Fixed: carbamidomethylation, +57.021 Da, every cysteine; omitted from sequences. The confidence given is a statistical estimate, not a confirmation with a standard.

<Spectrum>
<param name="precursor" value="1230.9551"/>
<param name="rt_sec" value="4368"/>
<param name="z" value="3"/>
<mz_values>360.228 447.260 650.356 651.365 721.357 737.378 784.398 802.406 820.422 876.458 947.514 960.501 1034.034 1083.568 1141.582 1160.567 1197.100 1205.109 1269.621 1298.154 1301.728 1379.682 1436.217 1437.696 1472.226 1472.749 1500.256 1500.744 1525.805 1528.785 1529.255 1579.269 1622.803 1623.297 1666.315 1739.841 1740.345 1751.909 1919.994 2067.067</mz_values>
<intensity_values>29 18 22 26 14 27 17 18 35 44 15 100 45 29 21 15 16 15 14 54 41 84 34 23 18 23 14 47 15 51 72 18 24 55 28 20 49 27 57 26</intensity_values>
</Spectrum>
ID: VIFSSTGGAIYGEQDVFPAPESHPTRPISPYGVSK - secure
Mods: none | Chemical formula: C168H252N42O52 | Calculated mass: 3689.8366 Da | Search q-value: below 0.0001 | Source protein: UDP-glucose 4-epimerase (galE, Q1D6M2) | Residues: 111-145 | Precursor neutral mass: 3689.843 Da | Order not shown by the fragments: V1-I2, T6-G7, G8-A9, Q14-D15, P18-A19, P20-E21, S22-H23, P24-R26, P27-I28, P30-K35
Fragment matches: 960.501: y18^2+, 1379.682: y25^2+, 1919.994: y18, 1623.297: y31^2+ isotope, 1298.154: y24^2+, 1740.345: y33^2+ isotope, 1034.034: y19^2+, 876.458: y16^2+, 1301.728: y12, 820.422: b9, 1436.217: y26^2+, 1083.568: y20^2+, 360.228: b3, 1666.315: y32^2+, 737.378: y7, 1751.909: y16, 2067.067: y19, 651.365: y12^2+, 1622.803: y31^2+, 650.356: y6, 1739.841: y33^2+, 802.406: b9-H2O, 447.260: b4, 1579.269: y30^2+, 1205.109: y22^2+, 947.514: y9, 1525.805: y14, 1500.256: y28^2+, 1269.621: y23^2+

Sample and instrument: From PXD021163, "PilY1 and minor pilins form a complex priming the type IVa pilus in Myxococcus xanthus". Sample: Myxococcus xanthus DK 1622. The study asks how PilY1 and four minor pilins contribute to type IVa pilus extension in Myxococcus xanthus. Label-free proteomics was used on whole-cell extracts of cells grown on CTT agar and on pull-downs of tagged PilY1.3 or PilW3 against tagged GFP controls, to find interaction partners within the pilus machine. Cleavage enzyme: trypsin. Spectrometer: Q Exactive.